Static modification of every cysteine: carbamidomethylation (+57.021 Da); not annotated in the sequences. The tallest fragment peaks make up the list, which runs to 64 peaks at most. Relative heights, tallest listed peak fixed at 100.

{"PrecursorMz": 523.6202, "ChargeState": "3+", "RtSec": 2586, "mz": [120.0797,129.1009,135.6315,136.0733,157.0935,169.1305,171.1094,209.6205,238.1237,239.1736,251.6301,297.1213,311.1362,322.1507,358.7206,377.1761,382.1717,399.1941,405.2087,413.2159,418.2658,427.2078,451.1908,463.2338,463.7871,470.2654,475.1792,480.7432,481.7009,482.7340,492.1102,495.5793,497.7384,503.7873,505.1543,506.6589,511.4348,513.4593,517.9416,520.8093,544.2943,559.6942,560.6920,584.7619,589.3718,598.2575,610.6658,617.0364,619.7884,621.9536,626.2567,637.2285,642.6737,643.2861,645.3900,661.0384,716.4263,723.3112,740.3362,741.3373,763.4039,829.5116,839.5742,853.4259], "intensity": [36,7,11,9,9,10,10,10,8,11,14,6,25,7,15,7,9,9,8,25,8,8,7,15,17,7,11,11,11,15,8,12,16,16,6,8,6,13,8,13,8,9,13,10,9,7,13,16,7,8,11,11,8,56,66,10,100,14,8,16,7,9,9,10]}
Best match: FYAFNPLAGGLLTGK
Match confidence: near certain, 99%
Mods: none | Calculated mass: 1567.8399 Da | Matched intensity: 47% | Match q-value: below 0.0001 | Protein: Aldo-keto reductase family 7 member A3 (AKR7A3, O95154) | Neutral mass: 1567.839 Da
Peaks accounted for: 120.0797 = immonium F, 129.1009 = y1-H2O, 136.0733 = immonium Y, 311.1362 = b2, 358.7206 = y8++, 382.1717 = b3, 418.2658 = y4, 463.7871 = y10++, 517.9416 = precursor-NH3+++, 520.8093 = y11++, 626.2567 = b5-NH3, 643.2861 = b5, 645.3900 = y7, 716.4263 = y8, 723.3112 = b6-NH3, 740.3362 = b6, 829.5116 = y9, 853.4259 = b7

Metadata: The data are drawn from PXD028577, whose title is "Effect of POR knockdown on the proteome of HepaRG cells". Taxon: Homo sapiens. The sample: strain: HepaRG; material: differentiated HepaRG cells. Peptides were produced with trypsin as the protease. Mass spectrometer: 6550 iFunnel Q-TOF LC/MS.